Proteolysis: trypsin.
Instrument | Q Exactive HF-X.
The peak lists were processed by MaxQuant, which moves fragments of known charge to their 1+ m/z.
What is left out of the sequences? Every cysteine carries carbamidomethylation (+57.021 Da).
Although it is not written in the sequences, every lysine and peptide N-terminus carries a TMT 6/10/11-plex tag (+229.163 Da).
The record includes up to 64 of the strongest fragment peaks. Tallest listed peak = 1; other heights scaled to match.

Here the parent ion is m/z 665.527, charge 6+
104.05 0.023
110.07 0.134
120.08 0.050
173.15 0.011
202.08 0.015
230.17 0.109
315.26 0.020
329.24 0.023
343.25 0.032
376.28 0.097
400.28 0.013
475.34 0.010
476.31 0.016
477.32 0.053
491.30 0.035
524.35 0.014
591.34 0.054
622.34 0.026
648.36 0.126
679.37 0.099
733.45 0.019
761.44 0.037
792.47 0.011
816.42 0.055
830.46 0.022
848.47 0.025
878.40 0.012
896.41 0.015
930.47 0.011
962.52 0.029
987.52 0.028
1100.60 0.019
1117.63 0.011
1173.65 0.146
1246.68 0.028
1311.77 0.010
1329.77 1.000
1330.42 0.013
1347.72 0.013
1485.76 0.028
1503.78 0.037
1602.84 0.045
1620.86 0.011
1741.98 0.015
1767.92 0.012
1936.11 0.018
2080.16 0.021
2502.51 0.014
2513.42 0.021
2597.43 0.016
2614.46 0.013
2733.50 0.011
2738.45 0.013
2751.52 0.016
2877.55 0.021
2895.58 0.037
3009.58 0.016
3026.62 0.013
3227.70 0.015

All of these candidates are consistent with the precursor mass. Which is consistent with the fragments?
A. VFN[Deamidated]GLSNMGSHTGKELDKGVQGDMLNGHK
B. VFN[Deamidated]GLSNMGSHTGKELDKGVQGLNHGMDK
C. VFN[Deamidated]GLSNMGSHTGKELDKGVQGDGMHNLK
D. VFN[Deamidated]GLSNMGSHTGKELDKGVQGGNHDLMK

B, i.e. VFN[Deamidated]GLSNMGSHTGKELDKGVQGLNHGMDK.

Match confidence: very high
Interpreted peaks:
104.05 → immonium M
110.07 → immonium H
120.08 → immonium F
230.17 → whole tag
329.24 → b1
376.28 → y1
476.31 → b2
491.30 → y2
591.34 → b3
622.34 → y3
648.36 → b4
679.37 → y4
733.45 → a5
761.44 → b5
816.42 → y5
830.46 → b6-H2O
848.47 → b6
930.47 → y6
962.52 → b7
1741.98 → y12
2513.42 → y17
2597.43 → y18-NH3
2614.46 → y18
2733.50 → y19-H2O
2751.52 → y19
2877.55 → y21-H2O
2895.58 → y21
3009.58 → y22-NH3
3026.62 → y22
3227.70 → y24